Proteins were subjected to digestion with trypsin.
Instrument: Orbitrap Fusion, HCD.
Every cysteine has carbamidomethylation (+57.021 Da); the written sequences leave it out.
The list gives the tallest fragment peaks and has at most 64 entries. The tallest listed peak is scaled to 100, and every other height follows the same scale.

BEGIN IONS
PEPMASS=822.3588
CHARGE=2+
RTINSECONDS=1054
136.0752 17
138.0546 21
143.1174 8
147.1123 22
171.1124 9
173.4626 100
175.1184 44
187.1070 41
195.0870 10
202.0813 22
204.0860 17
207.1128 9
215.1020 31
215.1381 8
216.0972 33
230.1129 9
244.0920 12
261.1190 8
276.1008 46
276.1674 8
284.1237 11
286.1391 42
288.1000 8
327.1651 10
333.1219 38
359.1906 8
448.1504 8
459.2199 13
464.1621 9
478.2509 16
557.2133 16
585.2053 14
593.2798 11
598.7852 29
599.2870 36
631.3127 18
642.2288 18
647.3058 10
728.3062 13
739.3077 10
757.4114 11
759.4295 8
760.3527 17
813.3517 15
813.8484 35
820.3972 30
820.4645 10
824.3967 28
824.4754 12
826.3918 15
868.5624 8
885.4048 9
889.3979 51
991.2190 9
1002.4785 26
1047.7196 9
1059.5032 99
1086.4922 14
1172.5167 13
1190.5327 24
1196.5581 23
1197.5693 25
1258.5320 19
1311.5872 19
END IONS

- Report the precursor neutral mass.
  The calculation (m/z − 1.00728) × 2 returns 1642.703 Da.

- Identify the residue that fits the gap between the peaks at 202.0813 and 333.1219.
  The residue mass of methionine (M) is 131.0405, which matches the gap of 131.0406.

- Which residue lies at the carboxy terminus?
  Arginine, written R.

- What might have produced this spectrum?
  1. NSMDHGIEENVQDR 99%

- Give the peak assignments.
  1059.5032 [y9+]; 889.3979 [y7+]; 175.1184 [y1+]; 333.1219 [b3+]; 599.2870 [y10++ isotope]; 813.8484 [prec-NH3++]; 598.7852 [y10++]; 1002.4785 [y8+]; 1197.5693 [y10+ isotope]; 1196.5581 [y10+]; 202.0813 [b2+]; 1311.5872 [y11+]; 642.2288 [b6+]; 631.3127 [y5+]; 760.3527 [y6+]; 557.2133 [a5+]; 813.3517 [prec-H2O++]; 585.2053 [b5+]; 448.1504 [b4+]

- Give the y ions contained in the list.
  y1, y5, y6, y7, y8, y9, y10 and y11.

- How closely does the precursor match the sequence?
  The computed m/z is 822.3576; the error is therefore +1.5 ppm.

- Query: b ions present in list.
  b2, b3, b4, b5 and b6.